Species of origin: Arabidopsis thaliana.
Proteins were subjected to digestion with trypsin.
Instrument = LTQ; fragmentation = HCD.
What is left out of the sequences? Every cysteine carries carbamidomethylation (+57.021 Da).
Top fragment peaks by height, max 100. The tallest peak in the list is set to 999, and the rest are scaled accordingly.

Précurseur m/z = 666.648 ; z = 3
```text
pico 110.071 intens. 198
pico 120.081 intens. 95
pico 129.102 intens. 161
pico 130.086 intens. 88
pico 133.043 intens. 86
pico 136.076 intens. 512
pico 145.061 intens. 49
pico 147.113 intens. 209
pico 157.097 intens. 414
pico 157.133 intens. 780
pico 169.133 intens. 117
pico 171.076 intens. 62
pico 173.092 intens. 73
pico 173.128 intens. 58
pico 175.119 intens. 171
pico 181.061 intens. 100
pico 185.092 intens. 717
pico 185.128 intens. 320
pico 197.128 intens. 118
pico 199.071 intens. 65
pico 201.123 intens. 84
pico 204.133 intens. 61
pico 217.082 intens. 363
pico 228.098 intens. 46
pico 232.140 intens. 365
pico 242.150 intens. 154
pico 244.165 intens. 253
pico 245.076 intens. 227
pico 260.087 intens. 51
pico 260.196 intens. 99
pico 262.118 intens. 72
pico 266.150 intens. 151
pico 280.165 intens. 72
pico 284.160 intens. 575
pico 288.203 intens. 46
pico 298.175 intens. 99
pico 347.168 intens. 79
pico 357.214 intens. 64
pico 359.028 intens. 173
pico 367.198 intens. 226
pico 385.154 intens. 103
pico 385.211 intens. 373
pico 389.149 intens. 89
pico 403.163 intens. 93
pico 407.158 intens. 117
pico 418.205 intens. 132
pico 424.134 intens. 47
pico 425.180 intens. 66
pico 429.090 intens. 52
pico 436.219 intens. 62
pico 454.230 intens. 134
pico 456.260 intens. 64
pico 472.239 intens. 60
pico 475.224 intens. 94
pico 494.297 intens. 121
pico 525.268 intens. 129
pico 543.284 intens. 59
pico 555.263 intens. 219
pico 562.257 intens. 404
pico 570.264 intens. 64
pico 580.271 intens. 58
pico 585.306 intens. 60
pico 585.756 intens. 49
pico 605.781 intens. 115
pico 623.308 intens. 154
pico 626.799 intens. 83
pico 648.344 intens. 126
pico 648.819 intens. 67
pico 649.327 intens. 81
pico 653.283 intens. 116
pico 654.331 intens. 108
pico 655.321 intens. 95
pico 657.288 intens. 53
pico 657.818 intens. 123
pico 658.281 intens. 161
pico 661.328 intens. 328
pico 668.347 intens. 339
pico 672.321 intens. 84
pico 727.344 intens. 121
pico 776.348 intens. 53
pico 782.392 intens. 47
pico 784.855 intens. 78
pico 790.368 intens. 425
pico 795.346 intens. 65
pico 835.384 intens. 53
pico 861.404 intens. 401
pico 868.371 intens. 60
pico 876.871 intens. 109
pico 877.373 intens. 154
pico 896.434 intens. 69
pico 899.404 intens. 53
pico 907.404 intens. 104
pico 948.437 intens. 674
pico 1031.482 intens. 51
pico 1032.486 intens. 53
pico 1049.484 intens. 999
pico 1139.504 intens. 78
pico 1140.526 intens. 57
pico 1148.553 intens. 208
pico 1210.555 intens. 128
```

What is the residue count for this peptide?
It has 19 residues.

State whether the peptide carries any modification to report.
No, none to report.

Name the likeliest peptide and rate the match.
ALGSTDGSVANENQVHNER
Confidence: 99%

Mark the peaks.
110.071 = immonium H; 157.133 = a2; 175.119 = y1; 185.128 = b2; 242.150 = b3; 418.205 = y3; 555.263 = y4; 570.264 = y9(2+); 605.781 = y10(2+); 654.331 = y5; 655.321 = y11(2+); 727.344 = y13(2+); 776.348 = y14-NH3(2+); 782.392 = y6; 784.855 = y14(2+); 835.384 = y15(2+); 896.434 = y7; 907.404 = y17(2+); 1210.555 = y10

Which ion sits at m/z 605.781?
m/z 605.781 is due to y10(2+), that is, the last 10 residues (ANENQVHNER), charge 2+.

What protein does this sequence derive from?
RNA helicase (AXX17_At4g38160, A0A178US90), residues 679 to 697; it is shared, with other genes numbering 3.

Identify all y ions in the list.
y1, y3, y4, y5, y6, y7, y9, y10, y11, y13, y14, y15 and y17.

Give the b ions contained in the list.
b2 and b3.